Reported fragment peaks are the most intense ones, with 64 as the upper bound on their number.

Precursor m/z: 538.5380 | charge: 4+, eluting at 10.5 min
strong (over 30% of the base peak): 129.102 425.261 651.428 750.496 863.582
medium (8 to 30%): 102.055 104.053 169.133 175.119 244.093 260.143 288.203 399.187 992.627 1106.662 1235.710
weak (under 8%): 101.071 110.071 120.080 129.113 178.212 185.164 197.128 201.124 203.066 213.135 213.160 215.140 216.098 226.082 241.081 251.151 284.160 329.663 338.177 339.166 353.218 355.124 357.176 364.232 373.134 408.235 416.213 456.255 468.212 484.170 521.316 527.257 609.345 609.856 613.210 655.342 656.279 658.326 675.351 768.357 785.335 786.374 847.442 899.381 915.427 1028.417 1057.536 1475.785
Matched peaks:
175.12 y1 +R
288.20 y2 +L
425.26 y3 +H
213.14 y3++
651.43 y5 +IL
750.50 y6 +V
863.58 y7 +L
992.63 y8 +E
1106.66 y9 +N
1235.71 y10 +E
260.14 b2 +MK
658.33 b6
329.66 b6++
786.37 b7 +Q
915.43 b8 +E
408.24 y3-NH3
521.32 y4-NH3
609.35 y10-H2O++
1475.79 y12-NH3
169.13 int PV-CO
185.16 int LV-CO
197.13 int PV
203.07 int SD
213.16 int LV
216.10 int DQ-CO
244.09 int DQ
251.15 int LH
284.16 int PVS
339.17 int NEL-H2O
355.12 int DQE-H2O
357.18 int NEL
364.23 int ILH
373.13 int DQE
399.19 int PVSD
101.07 imm. Q
102.06 imm. E
104.05 imm. M
110.07 imm. H
129.11 imm. R
Proposed peptides:
#1 MKPVSDQEENELVILHLR as its M+1 isotope (prob. 90%)
Calculated monoisotopic mass: 2149.1201 Da
Share of listed intensity explained: 77%
Stretches of unproven order: M1-K2, P3-D6

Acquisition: Cleavage enzyme: trypsin. Spectrometer: Orbitrap Fusion Lumos.